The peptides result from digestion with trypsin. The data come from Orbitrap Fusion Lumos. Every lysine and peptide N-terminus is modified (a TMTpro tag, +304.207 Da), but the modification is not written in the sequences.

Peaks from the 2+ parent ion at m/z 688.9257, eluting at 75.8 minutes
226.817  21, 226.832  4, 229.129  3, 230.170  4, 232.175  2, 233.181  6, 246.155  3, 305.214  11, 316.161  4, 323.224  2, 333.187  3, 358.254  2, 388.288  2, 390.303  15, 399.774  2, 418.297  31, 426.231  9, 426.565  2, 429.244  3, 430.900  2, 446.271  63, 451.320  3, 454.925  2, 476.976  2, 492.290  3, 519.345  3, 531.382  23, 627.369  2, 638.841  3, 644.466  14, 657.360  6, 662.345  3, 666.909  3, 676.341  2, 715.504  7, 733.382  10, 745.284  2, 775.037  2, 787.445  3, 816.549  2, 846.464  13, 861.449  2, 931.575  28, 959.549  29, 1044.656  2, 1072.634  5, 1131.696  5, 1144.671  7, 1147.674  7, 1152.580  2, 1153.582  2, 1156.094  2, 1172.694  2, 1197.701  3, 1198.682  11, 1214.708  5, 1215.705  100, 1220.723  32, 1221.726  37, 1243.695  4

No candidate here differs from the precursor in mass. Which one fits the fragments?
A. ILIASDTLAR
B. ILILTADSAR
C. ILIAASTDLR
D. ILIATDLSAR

D, ILIATDLSAR. Match counts for b and y ions: 10 for A, 10 for B, 8 for C and 15 for D.

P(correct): 99%
Peaks accounted for:
- 229.129: y2-NH3
- 246.155: y2
- 305.214: cleaved tag
- 316.161: y3-NH3
- 333.187: y3
- 390.303: a1
- 418.297: b1
- 429.244: y4-NH3
- 446.271: y4
- 531.382: b2
- 644.466: b3
- 662.345: y6
- 715.504: b4
- 733.382: y7
- 816.549: b5
- 846.464: y8
- 931.575: b6
- 959.549: y9
- 1044.656: b7
- 1131.696: b8